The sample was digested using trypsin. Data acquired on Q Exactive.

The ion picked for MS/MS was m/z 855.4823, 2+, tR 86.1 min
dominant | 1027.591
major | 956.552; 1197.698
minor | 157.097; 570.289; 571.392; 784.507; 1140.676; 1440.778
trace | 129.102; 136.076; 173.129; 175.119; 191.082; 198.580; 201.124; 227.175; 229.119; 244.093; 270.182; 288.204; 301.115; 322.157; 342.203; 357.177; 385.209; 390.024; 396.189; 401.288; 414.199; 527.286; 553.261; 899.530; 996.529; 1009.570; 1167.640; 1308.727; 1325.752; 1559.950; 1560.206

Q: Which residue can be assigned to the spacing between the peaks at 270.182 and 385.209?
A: They sit 115.027 apart, and that matches aspartate (D) (residue mass 115.027).

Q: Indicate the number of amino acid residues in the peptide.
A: Its length is 16 residues.

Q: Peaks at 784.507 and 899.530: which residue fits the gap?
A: The gap amounts to 115.023; the matching residue is aspartate (D) at residue mass 115.027.

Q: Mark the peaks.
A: {"1027.591": "y_10+", "956.552": "y_9+", "1197.698": "y_12+", "784.507": "y_7+", "570.289": "b_5+", "1140.676": "y_11+", "571.392": "y_5+", "1440.778": "y_14+", "157.097": "b_1+", "301.115": "internal DQG", "129.102": "a_1+", "899.530": "y_8+", "175.119": "y_1+", "201.124": "internal LD-CO", "244.093": "internal DQ", "270.182": "b_2+", "401.288": "y_3+", "229.119": "internal LD", "1325.752": "y_13+", "553.261": "b_5-NH3+", "414.199": "internal LDQG", "357.177": "internal LDQ", "385.209": "b_3+", "227.175": "internal LL", "288.204": "y_2+", "1308.727": "y_13-NH3+"}

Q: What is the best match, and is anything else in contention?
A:
1) [Carbamyl]-LLDQGIAGDNVGLLLR (confidence 85%)

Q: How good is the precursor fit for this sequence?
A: The calculated m/z is 855.4809, so the error is +1.7 ppm.

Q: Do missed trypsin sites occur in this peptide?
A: None were missed.